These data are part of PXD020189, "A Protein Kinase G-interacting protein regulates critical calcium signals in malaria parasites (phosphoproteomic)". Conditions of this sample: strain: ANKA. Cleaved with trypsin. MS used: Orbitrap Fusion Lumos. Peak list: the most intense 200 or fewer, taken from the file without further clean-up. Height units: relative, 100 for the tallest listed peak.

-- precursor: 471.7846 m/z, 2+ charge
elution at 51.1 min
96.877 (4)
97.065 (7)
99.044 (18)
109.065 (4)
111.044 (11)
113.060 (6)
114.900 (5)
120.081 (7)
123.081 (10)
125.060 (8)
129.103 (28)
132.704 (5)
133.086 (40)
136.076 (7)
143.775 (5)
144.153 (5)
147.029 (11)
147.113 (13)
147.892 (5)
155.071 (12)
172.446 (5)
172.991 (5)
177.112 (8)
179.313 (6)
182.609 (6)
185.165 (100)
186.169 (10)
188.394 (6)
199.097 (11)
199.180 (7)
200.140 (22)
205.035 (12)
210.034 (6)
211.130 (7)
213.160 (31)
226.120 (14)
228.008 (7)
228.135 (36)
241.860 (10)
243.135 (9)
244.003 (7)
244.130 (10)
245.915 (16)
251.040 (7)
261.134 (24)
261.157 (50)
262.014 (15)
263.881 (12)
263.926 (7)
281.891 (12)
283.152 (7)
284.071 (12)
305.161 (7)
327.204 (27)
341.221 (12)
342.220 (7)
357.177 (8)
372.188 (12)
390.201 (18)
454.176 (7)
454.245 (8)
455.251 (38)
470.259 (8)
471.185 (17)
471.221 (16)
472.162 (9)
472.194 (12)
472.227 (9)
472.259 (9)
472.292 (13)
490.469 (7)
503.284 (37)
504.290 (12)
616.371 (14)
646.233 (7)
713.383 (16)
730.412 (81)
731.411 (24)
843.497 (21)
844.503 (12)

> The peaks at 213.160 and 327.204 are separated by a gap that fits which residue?
That is a gap of 114.044, so it matches asparagine (N) (residue mass 114.043).

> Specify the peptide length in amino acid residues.
It has 8 residues.

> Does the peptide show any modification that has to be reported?
None.

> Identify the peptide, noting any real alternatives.
VLNILENK
Posterior probability: 0.99

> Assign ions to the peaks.
y1-H2O (129.103) | y1 (147.113) | a2 (185.165) | a2+i (186.169) | internal LN-CO (200.140) | b2 (213.160) | internal LN (228.135) | internal LE (243.135) | y2-NH3 (244.130) | y2 (261.157) | b3 (327.204) | internal LNI (341.221) | internal LEN (357.177) | y3-H2O (372.188) | y3 (390.201) | internal NILE (470.259) | y4 (503.284) | y4+i (504.290) | y5 (616.371) | y6-NH3 (713.383) | y6 (730.412) | y6+i (731.411) | y7 (843.497) | y7+i (844.503)

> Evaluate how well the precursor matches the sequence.
The calculated m/z comes out at 471.7846, for an error of +0.1 ppm.

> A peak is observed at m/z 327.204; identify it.
The peak at m/z 327.204 is the ion b3, which here means the first 3 residues (VLN), charge 1+.